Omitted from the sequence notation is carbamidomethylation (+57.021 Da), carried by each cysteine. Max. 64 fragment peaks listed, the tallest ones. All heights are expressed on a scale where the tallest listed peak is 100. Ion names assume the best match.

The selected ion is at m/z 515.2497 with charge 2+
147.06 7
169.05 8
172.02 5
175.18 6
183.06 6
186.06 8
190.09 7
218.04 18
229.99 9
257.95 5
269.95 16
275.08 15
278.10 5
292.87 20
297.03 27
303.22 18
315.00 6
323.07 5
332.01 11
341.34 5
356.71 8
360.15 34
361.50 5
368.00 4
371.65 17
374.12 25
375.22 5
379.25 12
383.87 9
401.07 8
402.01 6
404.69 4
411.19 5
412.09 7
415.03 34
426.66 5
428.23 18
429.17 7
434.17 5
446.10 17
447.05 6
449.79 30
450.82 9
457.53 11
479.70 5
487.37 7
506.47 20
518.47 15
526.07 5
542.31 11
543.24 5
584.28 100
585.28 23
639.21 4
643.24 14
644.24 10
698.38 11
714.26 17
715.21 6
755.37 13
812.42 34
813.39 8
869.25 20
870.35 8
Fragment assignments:
m/z 175.18: y1 +R
m/z 303.22: y3 +GA
m/z 374.12: y4 +A
m/z 487.37: y5 +I
m/z 584.28: y6 +P
m/z 292.87: y6(2+)
m/z 698.38: y7 +N
m/z 755.37: y8 +G
m/z 812.42: y9 +G
m/z 218.04: b2 +CG
m/z 275.08: b3 +G
m/z 332.01: b4 +G
m/z 446.10: b5 +N
m/z 526.07: b6-17
m/z 639.21: b7-17
m/z 190.09: a2
m/z 506.47: precursor-18(2+)
m/z 375.22: y4 M+1
m/z 447.05: b5 M+1
m/z 585.28: y6 M+1
m/z 813.39: y9 M+1
Leading candidate: CGGGNPIAGAR (prob. 99%)
Modified residues: only the fixed ones | Chemical formula: C40H68N16O14S | Calculated monoisotopic mass: 1028.4822 Da | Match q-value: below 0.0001 | Source protein: Arginine deiminase (arcA, D6GTZ4) | Position in protein: 336-346 | Organism: Filifactor alocis

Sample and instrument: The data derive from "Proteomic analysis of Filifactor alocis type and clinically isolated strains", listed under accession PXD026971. The sample under study is from Filifactor alocis. Sample conditions: material: cells; medium: fastidious anaerobe agar; time: 3 days; extract: tryptic digest (PreOmics iST). Digestion was done with trypsin. Mass spectrometer Orbitrap Fusion, fragmentation HCD. Expect fragment mass errors of up to 0.5 m/z.